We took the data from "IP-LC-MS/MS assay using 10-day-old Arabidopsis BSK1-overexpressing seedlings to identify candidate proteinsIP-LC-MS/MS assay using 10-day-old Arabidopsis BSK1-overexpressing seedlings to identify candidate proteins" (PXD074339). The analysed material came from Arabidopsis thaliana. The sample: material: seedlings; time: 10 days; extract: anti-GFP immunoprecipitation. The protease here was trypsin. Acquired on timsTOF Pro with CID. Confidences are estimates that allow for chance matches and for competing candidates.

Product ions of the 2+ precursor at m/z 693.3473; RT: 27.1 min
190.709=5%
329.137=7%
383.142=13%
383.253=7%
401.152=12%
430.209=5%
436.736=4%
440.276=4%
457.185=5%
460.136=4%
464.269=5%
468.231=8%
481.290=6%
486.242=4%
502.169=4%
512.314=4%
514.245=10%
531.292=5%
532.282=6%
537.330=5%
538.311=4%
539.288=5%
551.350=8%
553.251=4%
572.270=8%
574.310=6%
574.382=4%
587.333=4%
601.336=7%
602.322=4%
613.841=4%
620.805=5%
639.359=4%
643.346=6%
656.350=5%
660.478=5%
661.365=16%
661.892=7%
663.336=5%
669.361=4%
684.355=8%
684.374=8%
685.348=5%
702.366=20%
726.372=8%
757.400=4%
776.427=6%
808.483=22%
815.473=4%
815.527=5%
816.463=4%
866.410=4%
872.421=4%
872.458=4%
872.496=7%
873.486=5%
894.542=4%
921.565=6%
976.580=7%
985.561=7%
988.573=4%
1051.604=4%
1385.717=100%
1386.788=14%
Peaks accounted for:
y6: 702.366
y8 +GI: 872.458
y8++: 436.736
y9 +L: 985.561
b3 +C(+39.99)KE: 401.152
b4 +L: 514.245
y6-NH3: 685.348
b3-H2O: 383.142
b5-H2O: 553.251
a4: 486.242
precursor-H2O++: 684.355
Peptide: C(+39.99)KELGITAM(+15.99)HVK (uncertain)